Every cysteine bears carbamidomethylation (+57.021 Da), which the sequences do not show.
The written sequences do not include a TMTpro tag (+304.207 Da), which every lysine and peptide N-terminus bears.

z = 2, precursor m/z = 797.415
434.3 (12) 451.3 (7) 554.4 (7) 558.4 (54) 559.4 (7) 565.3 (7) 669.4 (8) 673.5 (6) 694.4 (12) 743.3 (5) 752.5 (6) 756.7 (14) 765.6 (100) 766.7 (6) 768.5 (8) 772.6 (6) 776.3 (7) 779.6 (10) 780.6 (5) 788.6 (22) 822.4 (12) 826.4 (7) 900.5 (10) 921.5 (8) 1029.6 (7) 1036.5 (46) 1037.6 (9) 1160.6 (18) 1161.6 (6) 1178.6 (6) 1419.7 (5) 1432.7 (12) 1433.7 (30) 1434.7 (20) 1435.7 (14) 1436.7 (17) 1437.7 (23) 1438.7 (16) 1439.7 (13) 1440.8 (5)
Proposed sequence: EMEQVDAAVAAR
Confidence: 99%
Close rivals: none in contention
Formula: C60[13C]7H113N17[15N]2O23S
Intensity explained: 42%
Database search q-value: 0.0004
Species: Rattus norvegicus
Precursor neutral mass: 1592.815 Da
Fragment annotation: b1 (434.3) | y6 (558.4) | y6 M+1 (559.4) | b2 (565.3) | y7 (673.5) | b3 (694.4) | y8 (772.6) | precursor-18^2+ (788.6) | b4 (822.4) | y9 (900.5) | b5 (921.5) | y10 (1029.6) | b6 (1036.5) | b6 M+1 (1037.6) | y11 (1160.6) | b8 (1178.6) | b11 (1419.7)

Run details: The biological material was derived from Rattus norvegicus. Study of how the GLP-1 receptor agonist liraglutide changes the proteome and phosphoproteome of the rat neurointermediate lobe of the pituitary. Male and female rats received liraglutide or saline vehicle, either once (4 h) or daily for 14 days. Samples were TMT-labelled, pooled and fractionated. The sample: material: neurointermediate lobe of pituitary; strain: Sprague Dawley; fraction: 10. The digest was prepared with trypsin. MS instrument: Orbitrap Fusion Lumos | fragmentation: CID. Fragments were measured at unit resolution, so match them within 0.5 m/z.